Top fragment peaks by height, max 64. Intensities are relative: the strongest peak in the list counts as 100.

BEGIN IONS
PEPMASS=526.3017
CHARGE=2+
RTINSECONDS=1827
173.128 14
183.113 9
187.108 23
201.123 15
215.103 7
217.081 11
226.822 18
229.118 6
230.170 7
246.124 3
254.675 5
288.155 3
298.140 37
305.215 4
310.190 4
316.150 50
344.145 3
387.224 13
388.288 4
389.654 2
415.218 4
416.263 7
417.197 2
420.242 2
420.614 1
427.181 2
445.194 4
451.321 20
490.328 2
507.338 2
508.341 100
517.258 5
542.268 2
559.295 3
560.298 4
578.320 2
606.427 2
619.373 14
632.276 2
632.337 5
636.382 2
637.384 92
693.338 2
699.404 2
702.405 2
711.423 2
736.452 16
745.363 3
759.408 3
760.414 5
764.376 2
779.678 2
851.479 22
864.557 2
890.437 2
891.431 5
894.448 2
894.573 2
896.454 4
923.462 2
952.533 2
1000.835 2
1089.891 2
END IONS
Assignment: VTDVEGK(tmtpro) (99%)
Mods: a TMTpro tag on K7
Elemental formula: C39[13C]7H79N9[15N]2O16
Theoretical neutral mass: 1050.5882 Da
Bond coverage: 6 of 6
Observed mass: 1050.589 Da
Fragment assignments: 173.13 = a2+ | 183.11 = b2-H2O+ | 187.11 = int. DV-CO | 201.12 = b2+ | 215.10 = int. DV | 217.08 = int. TD | 229.12 = int. VE | 288.16 = a3+ | 298.14 = b3-H2O+ | 305.22 = cleaved tag | 316.15 = b3+ | 344.15 = int. DVE | 387.22 = a4+ | 415.22 = b4+ | 445.19 = int. TDVE | 451.32 = y1+ | 490.33 = y2-H2O+ | 508.34 = y2+ | 619.37 = y3-H2O+ | 637.38 = y3+ | 736.45 = y4+ | 851.48 = y5+ | 952.53 = y6+

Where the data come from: The protease used was trypsin. Recorded on Orbitrap Fusion Lumos.